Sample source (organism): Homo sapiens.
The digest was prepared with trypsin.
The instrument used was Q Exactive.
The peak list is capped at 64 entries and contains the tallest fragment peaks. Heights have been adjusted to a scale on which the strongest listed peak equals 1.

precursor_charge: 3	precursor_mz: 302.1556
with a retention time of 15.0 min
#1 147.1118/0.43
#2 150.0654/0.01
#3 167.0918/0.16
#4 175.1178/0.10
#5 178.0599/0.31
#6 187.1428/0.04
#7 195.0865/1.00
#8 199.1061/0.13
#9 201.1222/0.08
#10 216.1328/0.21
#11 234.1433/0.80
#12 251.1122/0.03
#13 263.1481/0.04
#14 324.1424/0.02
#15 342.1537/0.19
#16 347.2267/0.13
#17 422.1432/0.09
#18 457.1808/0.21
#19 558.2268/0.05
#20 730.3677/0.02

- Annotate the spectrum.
  y1 +K 147.1118; y2 +S 234.1433; y3 +L 347.2267; b2 +GH 195.0865; b3 +F 342.1537; b4 +D 457.1808; b5 +T 558.2268; y2-H2O 216.1328; b3-H2O 324.1424; a2 167.0918; internal LS 201.1222

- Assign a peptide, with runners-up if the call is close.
    GHFDTLSK	99%

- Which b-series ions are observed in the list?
  b2, b3, b4 and b5.